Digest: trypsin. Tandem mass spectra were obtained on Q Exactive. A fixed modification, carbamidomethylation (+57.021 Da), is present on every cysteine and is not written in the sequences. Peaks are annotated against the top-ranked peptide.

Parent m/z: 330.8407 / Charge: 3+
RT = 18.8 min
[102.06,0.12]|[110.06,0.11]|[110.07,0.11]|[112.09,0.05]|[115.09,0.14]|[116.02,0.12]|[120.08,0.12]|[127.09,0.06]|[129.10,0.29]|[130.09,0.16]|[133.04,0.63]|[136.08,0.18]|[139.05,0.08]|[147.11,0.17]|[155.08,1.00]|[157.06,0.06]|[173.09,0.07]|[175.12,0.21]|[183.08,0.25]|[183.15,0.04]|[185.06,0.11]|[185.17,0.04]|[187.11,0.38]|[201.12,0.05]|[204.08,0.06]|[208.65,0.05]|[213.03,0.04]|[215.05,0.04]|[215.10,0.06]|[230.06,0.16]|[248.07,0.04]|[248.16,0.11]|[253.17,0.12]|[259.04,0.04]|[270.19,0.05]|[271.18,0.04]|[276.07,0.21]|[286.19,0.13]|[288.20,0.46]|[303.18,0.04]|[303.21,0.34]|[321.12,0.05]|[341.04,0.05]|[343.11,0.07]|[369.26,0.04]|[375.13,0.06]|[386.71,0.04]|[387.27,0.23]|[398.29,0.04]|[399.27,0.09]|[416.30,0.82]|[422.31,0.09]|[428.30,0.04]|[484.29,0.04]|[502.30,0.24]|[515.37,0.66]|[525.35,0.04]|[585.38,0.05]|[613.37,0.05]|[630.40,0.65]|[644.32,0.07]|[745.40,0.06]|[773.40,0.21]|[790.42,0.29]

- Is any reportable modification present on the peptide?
  Negative.

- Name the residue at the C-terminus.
  Lysine, K.

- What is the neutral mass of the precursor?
  Subtract 1.00728 from the m/z and multiply the result by 3: 989.500 Da.

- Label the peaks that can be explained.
  147.11 is y(1) +K, 303.21 is y(2) +R, 416.30 is y(3) +I, 208.65 is y(3)++, 515.37 is y(4) +V, 630.40 is y(5) +D, 790.42 is y(6) +C, 129.10 is y(1)-H2O, 130.09 is y(1)-NH3, 286.19 is y(2)-NH3, 398.29 is y(3)-H2O, 399.27 is y(3)-NH3, 613.37 is y(5)-NH3, 773.40 is y(6)-NH3, 386.71 is y(6)-H2O++, 183.08 is b(2)-H2O, 343.11 is b(3)-H2O, 102.06 is a(1), 173.09 is a(2), 369.26 is int. VIR, 375.13 is int. CDV, 484.29 is int. DVIR, 112.09 is imm(R-NH3), 133.04 is imm(C(cam))

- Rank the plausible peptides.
  EACDVIRK
Estimated probability: 99%
Other candidates: n/a